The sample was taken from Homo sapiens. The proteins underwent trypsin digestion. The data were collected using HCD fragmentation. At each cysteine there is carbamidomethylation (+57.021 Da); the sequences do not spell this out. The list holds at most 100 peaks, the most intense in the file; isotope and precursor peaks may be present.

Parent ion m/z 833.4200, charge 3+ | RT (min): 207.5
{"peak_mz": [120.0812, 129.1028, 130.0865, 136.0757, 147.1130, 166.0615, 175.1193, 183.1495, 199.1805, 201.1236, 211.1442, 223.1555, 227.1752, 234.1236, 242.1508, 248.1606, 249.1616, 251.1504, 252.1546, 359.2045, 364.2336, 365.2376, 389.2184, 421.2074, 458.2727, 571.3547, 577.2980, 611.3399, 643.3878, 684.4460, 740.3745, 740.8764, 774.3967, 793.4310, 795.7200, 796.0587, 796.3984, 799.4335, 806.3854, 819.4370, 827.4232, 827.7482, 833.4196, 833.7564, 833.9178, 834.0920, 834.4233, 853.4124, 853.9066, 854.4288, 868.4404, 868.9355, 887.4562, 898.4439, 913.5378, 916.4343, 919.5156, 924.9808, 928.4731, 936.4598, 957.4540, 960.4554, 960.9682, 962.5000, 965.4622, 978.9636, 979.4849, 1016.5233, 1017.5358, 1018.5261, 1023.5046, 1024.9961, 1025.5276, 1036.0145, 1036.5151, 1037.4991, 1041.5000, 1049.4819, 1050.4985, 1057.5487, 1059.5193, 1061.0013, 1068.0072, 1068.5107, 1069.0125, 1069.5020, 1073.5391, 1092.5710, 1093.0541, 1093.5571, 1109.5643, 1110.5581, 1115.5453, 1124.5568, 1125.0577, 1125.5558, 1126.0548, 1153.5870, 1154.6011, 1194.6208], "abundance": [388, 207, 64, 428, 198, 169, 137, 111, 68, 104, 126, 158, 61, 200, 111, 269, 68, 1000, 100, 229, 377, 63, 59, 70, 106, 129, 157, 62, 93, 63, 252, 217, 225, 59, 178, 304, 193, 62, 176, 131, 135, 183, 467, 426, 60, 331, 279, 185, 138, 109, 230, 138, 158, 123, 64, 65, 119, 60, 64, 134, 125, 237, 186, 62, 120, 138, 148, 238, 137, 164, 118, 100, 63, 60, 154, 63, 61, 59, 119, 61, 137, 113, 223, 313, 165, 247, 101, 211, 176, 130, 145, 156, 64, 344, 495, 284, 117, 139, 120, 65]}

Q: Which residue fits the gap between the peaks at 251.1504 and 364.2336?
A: The peaks are 113.0832 apart, matching leucine or isoleucine (L/I) with residue mass 113.0841.

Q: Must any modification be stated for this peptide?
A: Yes. To be listed: oxidation on M9.

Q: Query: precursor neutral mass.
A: From (m/z − 1.00728) × 3 we get 2497.238 Da.

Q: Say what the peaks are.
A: 147.1130 is y(1) | 248.1606 is y(2) | 611.3399 is y(5) | 774.3967 is y(6) | 1016.5233 is y(8) | 1153.5870 is y(9) | 577.2980 is y(9)++ | 960.4554 is y(16)++ | 1068.0072 is y(18)++ | 1124.5568 is y(19)++ | 795.7200 is y(20)+++ | 251.1504 is b(2) | 364.2336 is b(3) | 806.3854 is b(14)++ | 129.1028 is y(1)-H2O | 130.0865 is y(1)-NH3 | 1036.0145 is y(18)-CH4SO++ | 1115.5453 is y(19)-H2O++ | 978.9636 is b(17)-H2O++ | 1061.0013 is b(18)-NH3++ | 223.1555 is a(2) | 827.4232 is precursor-H2O+++ | 833.4196 is precursor+++ | 201.1236 is LS internal | 120.0812 is immonium F | 136.0757 is immonium Y | 249.1616 is y(2) iso1 | 252.1546 is b(2) iso1 | 365.2376 is b(3) iso1 | 796.0587 is y(20)+++ iso1 | 796.3984 is y(20)+++ iso2 | 833.7564 is precursor+++ iso1 | 834.0920 is precursor+++ iso2 | 834.4233 is precursor+++ iso3 | 1068.5107 is y(18)++ iso1 | 1069.0125 is y(18)++ iso2 | 1125.0577 is y(19)++ iso1 | 1125.5558 is y(19)++ iso2 | 1126.0548 is y(19)++ iso3

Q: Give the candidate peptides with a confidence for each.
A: LHLSQFNSM[+15.9949]SALHEIYSYITK
Match confidence: 99%
Other possibilities: none in contention